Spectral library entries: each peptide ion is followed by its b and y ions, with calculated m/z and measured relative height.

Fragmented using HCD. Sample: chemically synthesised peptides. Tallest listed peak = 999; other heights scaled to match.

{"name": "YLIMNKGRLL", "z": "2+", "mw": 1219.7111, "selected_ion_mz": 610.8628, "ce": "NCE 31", "peakList": [[831.49, 999, "y7"], [277.15, 949, "b2"], [472.79, 879, "y8++"], [944.57, 729, "y8"], [700.45, 490, "y6"], [529.33, 470, "y9++"], [458.31, 310, "y4"], [390.24, 300, "b3"], [416.25, 220, "y7++"], [586.40, 200, "y5"], [488.77, 140, "b8++"], [545.32, 90, "b9++"], [401.29, 50, "y3"], [763.42, 40, "b6"], [1057.66, 40, "y9"], [132.10, 30, "y1"], [350.73, 30, "y6++"]]}

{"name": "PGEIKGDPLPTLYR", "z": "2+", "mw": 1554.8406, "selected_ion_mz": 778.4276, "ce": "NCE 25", "peakList": [[859.50, 999, "y7"], [697.35, 689, "b7"], [1031.55, 549, "y9"], [397.21, 380, "b4"], [284.12, 290, "b3"], [525.30, 250, "b5"], [1159.65, 220, "y10"], [636.87, 170, "y11++"], [649.37, 140, "y5"], [580.33, 110, "y10++"], [729.90, 110, "y13++"], [907.49, 100, "b9"], [582.32, 70, "b6"], [974.53, 70, "y8"], [175.12, 60, "y1"], [701.39, 40, "y12++"], [1272.73, 40, "y11"], [155.08, 30, "b2"], [338.18, 30, "y2"], [451.27, 20, "y3"], [762.45, 20, "y6"], [1218.67, 20, "b12"], [1381.74, 20, "b13"], [552.31, 10, "y4"]]}

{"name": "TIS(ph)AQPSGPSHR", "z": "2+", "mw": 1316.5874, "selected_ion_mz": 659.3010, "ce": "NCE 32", "peakList": [[737.37, 999, "y7"], [865.43, 140, "y8"], [215.14, 70, "b2"], [369.19, 50, "y7++"], [553.28, 50, "y5"], [936.46, 50, "y9"], [175.12, 40, "y1"], [382.14, 40, "b3"], [640.32, 40, "y6"], [496.26, 30, "y4"], [1103.46, 30, "y10"], [552.24, 20, "y10++"], [581.23, 20, "b5"], [312.18, 10, "y2"], [1143.48, 10, "b11"]]}

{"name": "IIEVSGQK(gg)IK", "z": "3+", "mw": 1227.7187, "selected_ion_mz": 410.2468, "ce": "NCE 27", "peakList": [[774.45, 999, "y6"], [502.33, 699, "y3"], [227.18, 579, "b2"], [260.20, 460, "y2"], [356.22, 420, "b3"], [687.41, 410, "y5"], [147.11, 380, "y1"], [873.52, 300, "y7"], [387.73, 250, "y6++"], [630.39, 190, "y4"], [437.26, 140, "y7++"], [455.29, 100, "b4"], [315.70, 70, "y4++"], [501.78, 70, "y8++"], [558.32, 70, "y9++"], [1002.56, 70, "y8"], [344.21, 60, "y5++"], [542.32, 50, "b5"], [727.40, 30, "b7"], [251.67, 20, "y3++"], [485.27, 20, "b8++"], [599.34, 20, "b6"]]}

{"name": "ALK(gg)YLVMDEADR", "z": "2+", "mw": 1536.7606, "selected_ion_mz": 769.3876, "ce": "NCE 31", "peakList": [[1111.51, 999, "y9"], [948.45, 789, "y8"], [835.36, 679, "y7"], [427.27, 559, "b3"], [736.29, 529, "y6"], [677.33, 250, "y10++"], [175.12, 170, "y1"], [490.23, 150, "y4"], [605.25, 150, "y5"], [590.33, 140, "b4"], [1353.65, 110, "y10"], [361.18, 100, "y3"], [703.41, 100, "b5"], [802.48, 60, "b6"], [733.87, 50, "y11++"], [185.13, 30, "b2"], [933.52, 30, "b7"], [290.15, 20, "y2"]]}

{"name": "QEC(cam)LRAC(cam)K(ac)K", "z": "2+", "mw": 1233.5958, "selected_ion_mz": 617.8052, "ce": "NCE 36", "peakList": [[918.39, 999, "b7"], [977.50, 899, "y7"], [544.75, 460, "b8++"], [147.11, 450, "y1"], [317.22, 450, "y2"], [1106.54, 370, "y8"], [704.39, 270, "y5"], [548.29, 260, "y4"], [489.25, 250, "y7++"], [817.47, 240, "y6"], [258.11, 180, "b2"], [1088.50, 180, "b8"], [477.25, 160, "y3"], [553.78, 150, "y8++"], [758.36, 80, "b6"], [418.14, 60, "b3"]]}

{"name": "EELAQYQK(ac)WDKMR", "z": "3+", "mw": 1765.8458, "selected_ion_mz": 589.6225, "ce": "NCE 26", "peakList": [[698.35, 999, "y10++"], [598.80, 699, "y8++"], [662.83, 539, "y9++"], [754.89, 509, "y11++"], [259.09, 120, "b2"], [517.27, 100, "y7++"], [434.25, 60, "y3"], [453.24, 60, "y6++"], [735.36, 60, "y5"], [905.47, 50, "y6"], [1033.52, 40, "y7"], [306.16, 30, "y2"], [1196.59, 30, "y8"], [175.12, 20, "y1"], [549.28, 20, "y4"], [819.41, 20, "y12++"], [368.18, 10, "y5++"], [372.18, 10, "b3"]]}

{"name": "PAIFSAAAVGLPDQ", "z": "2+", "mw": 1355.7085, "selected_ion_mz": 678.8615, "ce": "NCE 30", "peakList": [[359.16, 999, "y3"], [147.08, 160, "y1"], [262.10, 150, "y2"], [729.39, 110, "b8"], [658.36, 80, "b7"], [885.48, 70, "b10"], [282.18, 60, "b3"], [169.10, 40, "b2"], [429.25, 40, "b4"], [828.46, 40, "b9"], [472.24, 30, "y4"], [516.28, 30, "b5"], [529.26, 30, "y5"], [587.32, 30, "b6"], [628.33, 30, "y6"], [699.37, 10, "y7"], [998.57, 10, "b11"]]}

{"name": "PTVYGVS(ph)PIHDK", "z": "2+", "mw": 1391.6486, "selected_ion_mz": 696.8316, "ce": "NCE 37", "peakList": [[199.11, 999, "b2"], [609.34, 919, "y5"], [399.20, 909, "y3"], [298.18, 400, "b3"], [147.11, 240, "y1"], [262.14, 220, "y2"], [932.42, 190, "y8"], [1095.49, 100, "y9"], [776.33, 90, "y6"], [512.28, 80, "y4"]]}

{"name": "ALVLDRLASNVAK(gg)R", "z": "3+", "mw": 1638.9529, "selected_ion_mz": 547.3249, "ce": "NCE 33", "peakList": [[728.42, 999, "y12++"], [678.89, 629, "y11++"], [185.13, 190, "b2"], [622.35, 160, "y10++"], [488.29, 150, "y3"], [564.83, 70, "y9++"], [587.36, 50, "y4"], [788.44, 50, "y6"], [284.20, 40, "b3"], [668.41, 40, "b6"], [1053.61, 40, "b10"], [175.12, 30, "y1"], [417.26, 30, "y2"], [701.41, 30, "y5"], [784.97, 30, "y13++"], [859.47, 20, "y7"], [939.56, 20, "b9"], [781.49, 10, "b7"], [852.53, 10, "b8"], [972.56, 10, "y8"]]}